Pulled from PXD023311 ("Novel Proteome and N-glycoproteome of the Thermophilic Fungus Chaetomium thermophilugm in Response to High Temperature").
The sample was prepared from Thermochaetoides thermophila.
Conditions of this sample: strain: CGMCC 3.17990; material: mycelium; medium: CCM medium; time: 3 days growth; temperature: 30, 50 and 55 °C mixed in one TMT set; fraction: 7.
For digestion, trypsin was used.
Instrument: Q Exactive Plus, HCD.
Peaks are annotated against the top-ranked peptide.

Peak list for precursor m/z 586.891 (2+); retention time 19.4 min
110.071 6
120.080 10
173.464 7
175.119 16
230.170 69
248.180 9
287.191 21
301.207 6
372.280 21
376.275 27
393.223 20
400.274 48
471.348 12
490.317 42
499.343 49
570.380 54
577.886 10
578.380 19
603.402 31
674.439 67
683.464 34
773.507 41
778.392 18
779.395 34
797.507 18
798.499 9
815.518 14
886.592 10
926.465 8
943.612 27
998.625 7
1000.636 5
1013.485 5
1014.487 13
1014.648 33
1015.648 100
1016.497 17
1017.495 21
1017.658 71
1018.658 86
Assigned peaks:
376.275,y1 +K[TMT6plex]
490.317,y2 +N
603.402,y3 +I
674.439,y4 +A
773.507,y5 +V
886.592,y6 +L
287.191,b1 +[TMT6plex]-G
400.274,b2 +L
499.343,b3 +V
570.380,b4 +A
683.464,b5 +I
797.507,b6 +N
372.280,a2
471.348,a3
577.886,prec-H2O++
578.380,prec-NH3++
230.170,cleaved tag
First choice: [TMT6plex]-GLVAINK[TMT6plex]
Estimated confidence: high
Runners-up: none
Chemical formula: C48[13C]8H99N11[15N]2O13
Calculated monoisotopic mass: 1171.7694 Da